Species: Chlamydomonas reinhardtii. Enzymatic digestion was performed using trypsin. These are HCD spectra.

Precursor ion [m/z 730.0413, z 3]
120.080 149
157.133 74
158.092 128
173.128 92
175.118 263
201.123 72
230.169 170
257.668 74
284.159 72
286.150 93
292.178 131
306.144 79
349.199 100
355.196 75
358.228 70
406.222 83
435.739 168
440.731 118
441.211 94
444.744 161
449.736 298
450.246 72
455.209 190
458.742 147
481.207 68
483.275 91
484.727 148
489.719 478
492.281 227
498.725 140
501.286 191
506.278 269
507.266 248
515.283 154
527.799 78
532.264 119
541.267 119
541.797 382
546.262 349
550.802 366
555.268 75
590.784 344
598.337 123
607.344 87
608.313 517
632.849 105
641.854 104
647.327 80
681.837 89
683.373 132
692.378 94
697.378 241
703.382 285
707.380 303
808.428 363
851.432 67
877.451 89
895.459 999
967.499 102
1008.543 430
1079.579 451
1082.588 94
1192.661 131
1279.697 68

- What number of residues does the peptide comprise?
  A total of 18 residues.

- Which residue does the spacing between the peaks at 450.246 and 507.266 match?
  The gap is 57.020, which matches glycine (G), residue mass 57.021.

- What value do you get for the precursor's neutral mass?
  The value is 2187.102 Da, the product of (m/z − 1.00728) and 3.

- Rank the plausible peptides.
  [TMT6plex]-QRS[Phospho]NNSLAISTVTGFAGR (confident)

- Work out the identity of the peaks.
  175.118 y(1)
450.246 y(4)
507.266 y(5)
608.313 y(6)
707.380 y(7)
808.428 y(8)
895.459 y(9)
1008.543 y(10)
1079.579 y(11)
1192.661 y(12)
1279.697 y(13)
697.378 y(14)^2
358.228 b(1)
257.668 b(2)^2
455.209 b(5)^2
498.725 b(6)^2
555.268 b(7)^2
590.784 b(8)^2
647.327 b(9)^2
158.092 y(1)-17
286.150 y(3)-17
877.451 y(9)-18
292.178 b(3)-98^2
349.199 b(4)-98^2
406.222 b(5)-98^2
449.736 b(6)-98^2
489.719 b(6)-18^2
506.278 b(7)-98^2
546.262 b(7)-18^2
1082.588 b(8)-98
541.797 b(8)-98^2
598.337 b(9)-98^2
641.854 b(10)-98^2
681.837 b(10)-18^2
692.378 b(11)-98^2
173.128 internal-SL-28
201.123 internal-SL
306.144 internal-TGF
120.080 Imm-F
230.169 whole tag